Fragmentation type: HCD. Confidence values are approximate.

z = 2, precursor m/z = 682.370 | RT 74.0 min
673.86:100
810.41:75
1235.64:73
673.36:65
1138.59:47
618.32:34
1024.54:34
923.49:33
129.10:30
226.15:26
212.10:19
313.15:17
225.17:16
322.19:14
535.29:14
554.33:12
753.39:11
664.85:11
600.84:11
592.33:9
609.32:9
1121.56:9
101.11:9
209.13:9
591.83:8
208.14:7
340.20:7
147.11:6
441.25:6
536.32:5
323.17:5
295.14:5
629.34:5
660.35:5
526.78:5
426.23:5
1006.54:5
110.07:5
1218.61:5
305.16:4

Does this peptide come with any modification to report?
No, none to report.

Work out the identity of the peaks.
753.39 y6, 810.41 y7, 923.49 y8, 1024.54 y9, 1138.59 y10, 1235.64 y11, 618.32 y11^2, 226.15 b2, 340.20 b3, 441.25 b4, 554.33 b5, 535.29 b10^2, 591.83 b11^2, 1006.54 y9-H2O, 1121.56 y10-NH3, 1218.61 y11-NH3, 609.32 y11-H2O^2, 208.14 b2-H2O, 209.13 b2-NH3, 322.19 b3-H2O, 536.32 b5-H2O, 526.78 b10-NH3^2, 101.11 a1, 673.36 parent-H2O^2, 673.86 parent-NH3^2, 212.10 internal PN, 295.14 internal PNT-H2O, 313.15 internal PNT, 426.23 internal PNTL, 592.33 b11^2+i

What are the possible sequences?
KPNTLGSNTRLY (very high, 99%)

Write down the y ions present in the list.
y6, y7, y8, y9, y10 and y11.

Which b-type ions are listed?
b2, b3, b4, b5, b10 and b11.

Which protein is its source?
UDP-glucuronosyltransferase 2B15 (UGT2B15, P54855), residues 344 to 355; it is shared, with other genes numbering 1.

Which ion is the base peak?
The ion observed at m/z 673.86 is parent-NH3^2. It represents the whole peptide after loss of ammonia.